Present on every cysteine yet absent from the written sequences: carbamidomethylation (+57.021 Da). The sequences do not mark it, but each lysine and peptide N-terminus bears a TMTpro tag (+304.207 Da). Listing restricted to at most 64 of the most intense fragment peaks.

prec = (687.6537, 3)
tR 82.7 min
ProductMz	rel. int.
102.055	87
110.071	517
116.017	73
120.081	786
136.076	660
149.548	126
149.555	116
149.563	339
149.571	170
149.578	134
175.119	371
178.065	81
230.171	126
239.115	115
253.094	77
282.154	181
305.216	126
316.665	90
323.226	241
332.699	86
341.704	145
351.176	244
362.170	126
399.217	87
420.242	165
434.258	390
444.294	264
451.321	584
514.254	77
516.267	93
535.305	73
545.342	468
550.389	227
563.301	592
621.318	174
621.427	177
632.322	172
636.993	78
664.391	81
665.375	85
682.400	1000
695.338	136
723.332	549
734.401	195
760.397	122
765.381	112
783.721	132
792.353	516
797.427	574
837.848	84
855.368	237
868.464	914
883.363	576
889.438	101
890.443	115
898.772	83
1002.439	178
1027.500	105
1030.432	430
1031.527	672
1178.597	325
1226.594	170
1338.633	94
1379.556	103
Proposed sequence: EECCFYADHTGLVR
Certainty: fair
Could also be: EECCFYADHTGIVR, speculative
Leucine and isoleucine cannot be told apart here.
Neutral mass: 2059.939 Da
Explained peaks (first sequence): 175.119: y1 | 444.294: y4 | 545.342: y5 | 682.400: y6 | 341.704: y6++ | 797.427: y7 | 399.217: y7++ | 868.464: y8 | 1031.527: y9 | 516.267: y9++ | 1178.597: y10 | 1338.633: y11 | 434.258: b1 | 563.301: b2 | 723.332: b3 | 883.363: b4 | 1030.432: b5 | 1379.556: b8 | 837.848: b11++ | 664.391: y6-H2O | 665.375: y6-NH3 | 332.699: y6-H2O++ | 535.305: a2 | 695.338: a3 | 855.368: a4 | 1002.439: a5 | 239.115: int HT | 253.094: int DH | 102.055: imm E | 110.071: imm H | 120.081: imm F | 136.076: imm Y | 305.216: whole tag

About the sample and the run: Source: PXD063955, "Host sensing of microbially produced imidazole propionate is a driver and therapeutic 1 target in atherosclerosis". Organism: Mus musculus. The proteins were cleaved with trypsin. Instrument and fragmentation method: Orbitrap Fusion, HCD.